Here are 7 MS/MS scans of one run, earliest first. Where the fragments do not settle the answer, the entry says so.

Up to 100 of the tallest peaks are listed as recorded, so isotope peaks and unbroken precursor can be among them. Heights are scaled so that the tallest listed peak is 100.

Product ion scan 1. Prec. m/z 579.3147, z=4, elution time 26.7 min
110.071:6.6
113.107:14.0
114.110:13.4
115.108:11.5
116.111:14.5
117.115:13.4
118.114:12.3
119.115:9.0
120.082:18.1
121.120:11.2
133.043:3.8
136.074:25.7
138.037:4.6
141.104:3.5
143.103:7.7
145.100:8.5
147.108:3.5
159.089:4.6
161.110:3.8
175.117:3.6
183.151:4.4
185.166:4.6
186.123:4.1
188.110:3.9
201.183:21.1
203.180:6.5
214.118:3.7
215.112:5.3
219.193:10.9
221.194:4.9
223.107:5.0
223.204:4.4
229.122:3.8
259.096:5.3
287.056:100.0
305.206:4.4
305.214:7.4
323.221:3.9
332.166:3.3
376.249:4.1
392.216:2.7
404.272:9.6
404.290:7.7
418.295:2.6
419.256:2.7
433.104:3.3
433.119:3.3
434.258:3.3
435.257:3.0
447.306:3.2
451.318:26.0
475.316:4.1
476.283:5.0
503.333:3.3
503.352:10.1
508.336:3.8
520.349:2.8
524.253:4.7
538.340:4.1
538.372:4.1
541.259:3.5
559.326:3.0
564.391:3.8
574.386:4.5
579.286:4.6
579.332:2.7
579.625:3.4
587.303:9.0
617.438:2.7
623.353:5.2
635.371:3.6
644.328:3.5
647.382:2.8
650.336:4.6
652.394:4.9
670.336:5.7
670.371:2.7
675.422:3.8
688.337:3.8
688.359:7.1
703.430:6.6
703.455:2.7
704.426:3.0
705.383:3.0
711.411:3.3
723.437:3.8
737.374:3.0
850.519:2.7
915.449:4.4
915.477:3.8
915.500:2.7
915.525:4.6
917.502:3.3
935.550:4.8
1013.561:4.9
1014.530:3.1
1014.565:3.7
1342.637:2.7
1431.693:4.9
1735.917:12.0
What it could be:
1. [+304.2054]-NGQ[-17.0265]TLNVLVSYDANSK[+304.2054] | moderate
2. [+304.2054]-NGQTLN[-17.0265]VLVSYDANSK[+304.2054] | very low
Ion assignments for the first candidate: 451.318 is y1, 538.340 is y2, 652.394 is y3, 723.437 is y4, 419.256 is b1, 476.283 is b2, 587.303 is b3, 688.359 is b4, 915.477 is b6, 520.349 is y2-H2O, 635.371 is y3-NH3, 670.336 is b4-H2O, 136.074 is imm Y, 305.214 is intact tag, 113.107 is reporter ion, 114.110 is reporter ion, 115.108 is reporter ion, 116.111 is reporter ion, 117.115 is reporter ion, 118.114 is reporter ion, 119.115 is reporter ion, 121.120 is reporter ion

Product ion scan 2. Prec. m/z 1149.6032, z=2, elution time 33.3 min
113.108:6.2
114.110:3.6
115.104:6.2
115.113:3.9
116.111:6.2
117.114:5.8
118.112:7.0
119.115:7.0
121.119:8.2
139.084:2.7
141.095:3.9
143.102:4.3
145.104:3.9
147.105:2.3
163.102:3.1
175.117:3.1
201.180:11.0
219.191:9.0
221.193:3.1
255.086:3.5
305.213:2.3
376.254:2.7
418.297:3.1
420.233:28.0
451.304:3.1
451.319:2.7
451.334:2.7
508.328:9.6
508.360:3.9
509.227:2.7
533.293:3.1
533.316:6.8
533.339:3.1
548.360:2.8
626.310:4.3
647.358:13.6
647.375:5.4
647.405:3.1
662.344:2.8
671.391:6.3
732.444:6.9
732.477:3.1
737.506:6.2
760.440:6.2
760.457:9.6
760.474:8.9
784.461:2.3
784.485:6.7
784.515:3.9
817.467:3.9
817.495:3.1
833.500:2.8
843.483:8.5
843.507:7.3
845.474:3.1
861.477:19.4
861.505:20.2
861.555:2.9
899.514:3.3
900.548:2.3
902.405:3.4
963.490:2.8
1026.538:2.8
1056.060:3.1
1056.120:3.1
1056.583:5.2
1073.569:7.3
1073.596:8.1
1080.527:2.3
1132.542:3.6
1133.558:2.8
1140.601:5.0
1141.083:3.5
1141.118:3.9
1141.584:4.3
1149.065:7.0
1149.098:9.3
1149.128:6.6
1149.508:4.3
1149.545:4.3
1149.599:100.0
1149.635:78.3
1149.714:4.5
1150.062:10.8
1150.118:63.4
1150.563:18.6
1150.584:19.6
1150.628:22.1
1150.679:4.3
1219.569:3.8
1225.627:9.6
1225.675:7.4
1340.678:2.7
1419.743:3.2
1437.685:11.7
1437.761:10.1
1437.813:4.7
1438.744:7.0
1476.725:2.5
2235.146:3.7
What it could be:
1. [+304.2054]-DLNLTPN[+0.9840]YYDLYGK[+304.2054] | high
Modified residues: an iTRAQ 8-plex tag on the N-terminus, deamidation on N7 and an iTRAQ 8-plex tag on K14 | Elemental formula: C92[13C]14H160N22[15N]2O32 | Mass error: -5.3 ppm | Share of listed intensity explained: 23% | Cleavages seen: 11 of 13 | Protein match: Formate--tetrahydrofolate ligase (Ahy_A09g041768, A0A445BDW2)
Ion assignments: 451.319 is y1, 671.391 is y3, 784.485 is y4, 899.514 is y5, 1225.627 is y7, 1340.678 is y8, 420.233 is b1, 533.316 is b2, 647.375 is b3, 760.457 is b4, 861.505 is b5, 1073.569 is b7, 843.483 is b5-H2O, 833.500 is a5, 1140.601 is precursor-H2O^2, 1141.083 is precursor-NH3^2, 305.213 is intact tag, 113.108 is reporter ion, 114.110 is reporter ion, 115.104 is reporter ion, 115.113 is reporter ion, 116.111 is reporter ion, 117.114 is reporter ion, 118.112 is reporter ion, 119.115 is reporter ion, 121.119 is reporter ion, 1141.584 is precursor-NH3^2 iso1

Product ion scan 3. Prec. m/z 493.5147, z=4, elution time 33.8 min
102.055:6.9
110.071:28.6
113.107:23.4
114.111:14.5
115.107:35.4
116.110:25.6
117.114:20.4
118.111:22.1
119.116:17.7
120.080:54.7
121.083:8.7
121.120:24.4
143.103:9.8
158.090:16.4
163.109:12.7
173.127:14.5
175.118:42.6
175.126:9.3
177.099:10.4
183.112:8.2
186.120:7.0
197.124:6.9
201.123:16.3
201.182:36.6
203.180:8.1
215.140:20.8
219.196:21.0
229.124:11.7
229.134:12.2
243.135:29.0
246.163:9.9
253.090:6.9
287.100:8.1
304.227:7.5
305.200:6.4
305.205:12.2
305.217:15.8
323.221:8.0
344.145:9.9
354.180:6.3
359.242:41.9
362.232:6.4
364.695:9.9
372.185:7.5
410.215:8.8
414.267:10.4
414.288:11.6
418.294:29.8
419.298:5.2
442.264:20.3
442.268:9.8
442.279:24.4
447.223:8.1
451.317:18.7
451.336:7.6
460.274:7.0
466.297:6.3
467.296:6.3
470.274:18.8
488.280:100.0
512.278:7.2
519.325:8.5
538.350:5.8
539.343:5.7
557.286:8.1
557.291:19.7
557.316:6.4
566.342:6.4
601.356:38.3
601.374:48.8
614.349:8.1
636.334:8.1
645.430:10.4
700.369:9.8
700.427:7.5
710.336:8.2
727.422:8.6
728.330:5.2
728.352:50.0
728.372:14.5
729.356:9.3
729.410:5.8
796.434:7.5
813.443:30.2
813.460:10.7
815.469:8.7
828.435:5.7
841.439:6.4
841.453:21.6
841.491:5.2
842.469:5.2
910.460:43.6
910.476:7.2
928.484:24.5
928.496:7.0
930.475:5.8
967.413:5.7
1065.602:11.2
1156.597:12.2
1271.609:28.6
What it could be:
1. [+304.2054]-HN[+0.9840]GNISLDDVIEIAR | high
Modified residues: an iTRAQ 8-plex tag on the N-terminus and deamidation on N2 | Elemental formula: C77[13C]7H139N24[15N]O29 | Mass error: -4.0 ppm | Share of listed intensity explained: 45% | Cleavages seen: 12 of 14
Ion assignments: 175.118 is y1, 359.242 is y3, 488.280 is y4, 601.374 is y5, 700.427 is y6, 815.469 is y7, 930.475 is y8, 442.268 is b1, 557.291 is b2, 728.372 is b4, 841.453 is b5, 928.484 is b6, 1156.597 is b8, 1271.609 is b9, 158.090 is y1-NH3, 229.134 is y2-NH3, 470.274 is y4-H2O, 910.476 is b6-H2O, 512.278 is b7-H2O^2, 700.369 is a4, 287.100 is N[+0.9840]GN internal, 344.145 is LDD internal, 372.185 is GNIS internal, 102.055 is imm E, 110.071 is imm H, 113.107 is reporter ion, 114.111 is reporter ion, 115.107 is reporter ion, 116.110 is reporter ion, 117.114 is reporter ion, 118.111 is reporter ion, 119.116 is reporter ion, 121.120 is reporter ion

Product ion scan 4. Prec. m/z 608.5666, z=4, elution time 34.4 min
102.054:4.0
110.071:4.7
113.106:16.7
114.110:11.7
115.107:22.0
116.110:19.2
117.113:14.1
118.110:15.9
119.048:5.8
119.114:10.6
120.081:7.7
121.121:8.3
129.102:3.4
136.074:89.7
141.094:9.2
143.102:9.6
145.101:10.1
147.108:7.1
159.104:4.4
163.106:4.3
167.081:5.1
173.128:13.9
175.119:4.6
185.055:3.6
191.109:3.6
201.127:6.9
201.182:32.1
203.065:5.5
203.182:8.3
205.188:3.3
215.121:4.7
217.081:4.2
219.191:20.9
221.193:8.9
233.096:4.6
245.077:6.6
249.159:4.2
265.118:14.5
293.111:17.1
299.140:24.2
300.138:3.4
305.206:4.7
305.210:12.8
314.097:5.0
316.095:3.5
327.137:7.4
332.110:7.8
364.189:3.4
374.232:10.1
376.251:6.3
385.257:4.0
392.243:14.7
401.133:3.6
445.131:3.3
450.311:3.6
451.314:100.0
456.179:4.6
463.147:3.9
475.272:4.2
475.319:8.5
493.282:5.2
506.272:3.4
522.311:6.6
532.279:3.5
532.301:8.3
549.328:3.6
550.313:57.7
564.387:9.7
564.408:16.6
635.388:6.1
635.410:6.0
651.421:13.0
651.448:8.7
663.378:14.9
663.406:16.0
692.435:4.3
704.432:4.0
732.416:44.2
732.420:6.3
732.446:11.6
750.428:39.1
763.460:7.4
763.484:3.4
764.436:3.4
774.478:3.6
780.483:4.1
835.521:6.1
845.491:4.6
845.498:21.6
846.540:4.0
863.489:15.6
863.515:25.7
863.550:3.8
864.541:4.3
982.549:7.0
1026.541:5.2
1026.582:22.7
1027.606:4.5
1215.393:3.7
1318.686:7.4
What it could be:
1. [+304.2054]-STGISLYYEMSDESLK[+304.2054] | high
Modified residues: an iTRAQ 8-plex tag on the N-terminus and an iTRAQ 8-plex tag on K16 | Elemental formula: C93[13C]14H171N23[15N]2O36S | Mass error: -3.2 ppm | Share of listed intensity explained: 61% | Cleavages seen: 12 of 15
Ion assignments: 451.314 is y1, 564.408 is y2, 651.448 is y3, 780.483 is y4, 982.549 is y6, 392.243 is b1, 550.313 is b3, 663.406 is b4, 750.428 is b5, 863.515 is b6, 1026.582 is b7, 1318.686 is b9, 763.460 is y4-NH3, 532.301 is b3-H2O, 732.420 is b5-H2O, 845.498 is b6-H2O, 522.311 is a3, 835.521 is a6, 185.055 is SD-H2O internal, 203.065 is SD internal, 217.081 is ES internal, 245.077 is DE internal, 265.118 is YE-CO internal, 293.111 is YE internal, 299.140 is YY-CO internal, 314.097 is SDE-H2O internal, 327.137 is YY internal, 332.110 is SDE internal, 364.189 is SLY internal, 456.179 is YYE internal, 463.147 is EMSD internal, 102.054 is imm E, 136.074 is imm Y, 113.106 is reporter ion, 114.110 is reporter ion, 115.107 is reporter ion, 116.110 is reporter ion, 117.113 is reporter ion, 118.110 is reporter ion, 119.114 is reporter ion, 121.121 is reporter ion

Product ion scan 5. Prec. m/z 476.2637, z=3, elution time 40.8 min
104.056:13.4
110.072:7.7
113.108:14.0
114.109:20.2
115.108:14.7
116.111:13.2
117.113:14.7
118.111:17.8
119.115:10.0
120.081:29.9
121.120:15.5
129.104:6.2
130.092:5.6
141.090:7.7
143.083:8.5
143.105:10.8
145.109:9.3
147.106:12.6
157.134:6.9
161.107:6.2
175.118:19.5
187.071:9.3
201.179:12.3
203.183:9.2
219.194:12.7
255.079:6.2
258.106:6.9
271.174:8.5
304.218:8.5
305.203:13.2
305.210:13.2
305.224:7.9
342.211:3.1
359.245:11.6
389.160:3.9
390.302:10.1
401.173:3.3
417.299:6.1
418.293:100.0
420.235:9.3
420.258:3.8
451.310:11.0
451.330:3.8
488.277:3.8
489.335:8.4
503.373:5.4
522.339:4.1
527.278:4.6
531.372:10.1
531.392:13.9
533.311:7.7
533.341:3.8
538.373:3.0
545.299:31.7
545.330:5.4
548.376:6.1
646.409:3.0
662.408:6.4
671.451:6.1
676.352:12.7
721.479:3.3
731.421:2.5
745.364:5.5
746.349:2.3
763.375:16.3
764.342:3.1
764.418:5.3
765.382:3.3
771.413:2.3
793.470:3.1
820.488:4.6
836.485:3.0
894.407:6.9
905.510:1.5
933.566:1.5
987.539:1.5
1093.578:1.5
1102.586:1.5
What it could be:
1. [+304.2054]-LLMSMGEALR picked at isotope +2 | high
Modified residues: an iTRAQ 8-plex tag on the N-terminus | Elemental formula: C54[13C]7H109N16[15N]O17S2 | Share of listed intensity explained: 54% | Cleavages seen: 8 of 9
Ion assignments: 175.118 is y1, 359.245 is y3, 488.277 is y4, 545.299 is y5, 676.352 is y6, 763.375 is y7, 894.407 is y8, 418.293 is b1, 531.372 is b2, 662.408 is b3, 271.174 is y2-NH3, 342.211 is y3-NH3, 745.364 is y7-H2O, 746.349 is y7-NH3, 390.302 is a1, 503.373 is a2, 187.071 is GE internal, 258.106 is GEA internal, 305.210 is intact tag, 113.108 is reporter ion, 114.109 is reporter ion, 115.108 is reporter ion, 116.111 is reporter ion, 117.113 is reporter ion, 118.111 is reporter ion, 119.115 is reporter ion, 121.120 is reporter ion

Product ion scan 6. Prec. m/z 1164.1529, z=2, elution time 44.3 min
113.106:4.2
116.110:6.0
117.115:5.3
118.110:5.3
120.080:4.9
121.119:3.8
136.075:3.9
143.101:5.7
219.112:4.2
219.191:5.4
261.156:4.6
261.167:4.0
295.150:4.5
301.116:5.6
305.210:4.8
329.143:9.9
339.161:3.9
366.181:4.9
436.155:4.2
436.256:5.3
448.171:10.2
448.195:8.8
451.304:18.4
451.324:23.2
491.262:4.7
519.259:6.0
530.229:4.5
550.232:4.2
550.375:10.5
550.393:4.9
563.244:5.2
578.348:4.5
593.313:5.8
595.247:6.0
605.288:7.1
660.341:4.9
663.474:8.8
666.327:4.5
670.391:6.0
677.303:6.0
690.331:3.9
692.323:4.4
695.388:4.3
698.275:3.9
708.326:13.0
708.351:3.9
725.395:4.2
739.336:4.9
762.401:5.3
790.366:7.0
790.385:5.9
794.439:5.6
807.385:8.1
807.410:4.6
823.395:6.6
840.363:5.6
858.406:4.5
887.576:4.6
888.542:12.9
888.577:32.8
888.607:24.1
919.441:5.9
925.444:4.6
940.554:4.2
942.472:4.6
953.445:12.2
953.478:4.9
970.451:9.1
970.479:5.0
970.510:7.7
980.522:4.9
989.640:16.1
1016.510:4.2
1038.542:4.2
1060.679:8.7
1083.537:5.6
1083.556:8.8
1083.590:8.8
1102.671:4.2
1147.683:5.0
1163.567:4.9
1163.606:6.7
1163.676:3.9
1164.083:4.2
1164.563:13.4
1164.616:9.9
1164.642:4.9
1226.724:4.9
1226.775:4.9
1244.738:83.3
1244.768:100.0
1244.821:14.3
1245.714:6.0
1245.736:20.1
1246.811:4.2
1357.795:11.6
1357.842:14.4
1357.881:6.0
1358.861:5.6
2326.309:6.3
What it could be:
1. IFFANDVYLPSATPGALVK[+304.2054] | very high
Modified residues: an iTRAQ 8-plex tag on K19 | Elemental formula: C104[13C]7H171N24[15N]O29 | Mass error: +1.4 ppm | Share of listed intensity explained: 35% | Cleavages seen: 13 of 18
Ion assignments: 451.324 is y1, 550.393 is y2, 663.474 is y3, 888.577 is y6, 989.640 is y7, 1060.679 is y8, 1147.683 is y9, 1244.738 is y10, 1357.842 is y11, 261.156 is b2, 593.313 is b5, 708.326 is b6, 807.410 is b7, 970.479 is b8, 1083.556 is b9, 1226.724 is y10-H2O, 690.331 is b6-H2O, 790.385 is b7-NH3, 953.445 is b8-NH3, 942.472 is a8, 301.116 is AND internal, 366.181 is FFA internal, 136.075 is imm Y, 113.106 is reporter ion, 116.110 is reporter ion, 117.115 is reporter ion, 118.110 is reporter ion, 121.119 is reporter ion

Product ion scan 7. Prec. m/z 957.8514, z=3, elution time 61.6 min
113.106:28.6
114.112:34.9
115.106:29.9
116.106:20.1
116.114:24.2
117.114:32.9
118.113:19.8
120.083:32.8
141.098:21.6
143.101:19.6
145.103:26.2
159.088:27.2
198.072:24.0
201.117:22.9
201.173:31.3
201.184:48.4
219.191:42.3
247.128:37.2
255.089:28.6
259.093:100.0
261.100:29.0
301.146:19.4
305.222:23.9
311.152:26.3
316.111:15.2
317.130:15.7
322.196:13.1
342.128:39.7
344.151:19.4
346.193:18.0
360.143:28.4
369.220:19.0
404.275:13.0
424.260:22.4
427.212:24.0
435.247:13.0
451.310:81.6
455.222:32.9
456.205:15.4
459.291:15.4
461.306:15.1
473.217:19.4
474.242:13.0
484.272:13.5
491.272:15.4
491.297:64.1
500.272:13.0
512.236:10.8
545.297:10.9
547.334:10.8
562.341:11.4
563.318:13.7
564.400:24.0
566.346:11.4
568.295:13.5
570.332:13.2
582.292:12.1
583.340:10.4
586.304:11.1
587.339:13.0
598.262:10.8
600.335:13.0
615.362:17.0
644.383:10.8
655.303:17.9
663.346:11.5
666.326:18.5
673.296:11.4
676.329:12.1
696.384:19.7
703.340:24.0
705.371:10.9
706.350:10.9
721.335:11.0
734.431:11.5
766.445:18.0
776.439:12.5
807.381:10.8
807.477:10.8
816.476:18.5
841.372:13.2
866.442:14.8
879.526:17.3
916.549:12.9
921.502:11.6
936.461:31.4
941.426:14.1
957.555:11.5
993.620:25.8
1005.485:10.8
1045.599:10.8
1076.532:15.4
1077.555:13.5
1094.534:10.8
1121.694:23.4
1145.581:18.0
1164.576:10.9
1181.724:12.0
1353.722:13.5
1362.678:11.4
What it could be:
1. [+304.2054]-WPDIMESWESLAAGSTQLLK[+304.2054] picked at isotope +1 | low
Ion assignments: 451.310 is y1, 564.400 is y2, 993.620 is y6, 1121.694 is y8, 491.297 is b1, 1076.532 is b6, 570.332 is b2-H2O, 1145.581 is b7-H2O, 113.106 is reporter ion, 114.112 is reporter ion, 115.106 is reporter ion, 116.106 is reporter ion, 116.114 is reporter ion, 117.114 is reporter ion, 118.113 is reporter ion

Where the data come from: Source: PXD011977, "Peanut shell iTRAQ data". Sample organism: Arachis hypogaea. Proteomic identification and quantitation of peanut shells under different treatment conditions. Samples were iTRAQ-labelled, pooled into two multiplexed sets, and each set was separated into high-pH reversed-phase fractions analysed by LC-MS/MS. Sample details: run type: fraction series; material: shell; extract: high-pH reversed-phase peptide fraction; itraq channels: mixed treatment conditions. Digestion enzyme: trypsin. The instrument was TripleTOF 5600.